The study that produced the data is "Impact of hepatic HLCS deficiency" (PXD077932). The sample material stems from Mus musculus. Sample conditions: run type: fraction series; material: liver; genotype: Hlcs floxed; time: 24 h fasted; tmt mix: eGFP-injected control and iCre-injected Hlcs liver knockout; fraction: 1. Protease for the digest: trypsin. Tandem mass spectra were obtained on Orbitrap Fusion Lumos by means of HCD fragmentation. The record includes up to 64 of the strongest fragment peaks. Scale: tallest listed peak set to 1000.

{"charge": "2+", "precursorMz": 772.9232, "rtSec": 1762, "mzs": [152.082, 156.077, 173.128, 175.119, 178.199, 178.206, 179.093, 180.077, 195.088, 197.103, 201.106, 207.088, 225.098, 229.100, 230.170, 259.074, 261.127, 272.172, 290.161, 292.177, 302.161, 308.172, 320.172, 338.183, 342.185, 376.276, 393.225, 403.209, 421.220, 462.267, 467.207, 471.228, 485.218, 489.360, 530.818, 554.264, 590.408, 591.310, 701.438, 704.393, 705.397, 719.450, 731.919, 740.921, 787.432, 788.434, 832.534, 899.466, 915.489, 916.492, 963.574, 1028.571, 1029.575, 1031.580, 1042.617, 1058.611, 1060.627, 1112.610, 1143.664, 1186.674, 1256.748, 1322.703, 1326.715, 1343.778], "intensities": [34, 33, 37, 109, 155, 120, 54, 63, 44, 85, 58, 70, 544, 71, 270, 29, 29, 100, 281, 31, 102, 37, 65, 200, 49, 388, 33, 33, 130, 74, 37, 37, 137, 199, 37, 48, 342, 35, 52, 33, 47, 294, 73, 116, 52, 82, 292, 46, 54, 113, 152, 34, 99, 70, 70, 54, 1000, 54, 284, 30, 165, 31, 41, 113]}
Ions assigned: 376.276 [y1 +K(+229.16)], 489.360 [y2 +L], 590.408 [y3 +T], 719.450 [y4 +E], 832.534 [y5 +L], 963.574 [y6 +M], 1060.627 [y7 +P], 530.818 [y7^2], 704.393 [y10^2 +SLM(+15.99)], 225.098 [b2 +HS], 338.183 [b3 +L], 485.218 [b4 +M(+15.99)], 701.438 [y4-H2O], 1042.617 [y7-H2O], 1143.664 [y8-CH4SO], 1256.748 [y9-CH4SO], 1343.778 [y10-CH4SO], 207.088 [b2-H2O], 320.172 [b3-H2O], 421.220 [b4-CH4SO], 467.207 [b4-H2O], 197.103 [a2], 740.921 [parent-CH4SO^2], 201.106 [int PM-CO], 229.100 [int PM], 261.127 [int LM(+15.99)], 342.185 [int PML], 471.228 [int PMLE], 230.170 [tag ion]
Peptide: HSLM(+15.99)PMLETLK(+229.16) (prob. 99%)
PTMs: oxidation on M4 and a TMT 6/10/11-plex tag on K11 | Molecular formula: C65[13C]4H118N15[15N]O19S2 | Monoisotopic mass: 1543.8305 Da | Error: +0.9 ppm | Matched intensity: 69% | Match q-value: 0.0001 | Source protein: Apolipoprotein A-I (Apoa1, Q00623) | Residues: 237-247 | Species: Mus musculus | Observed mass: 1543.832 Da | Order taken from the database: none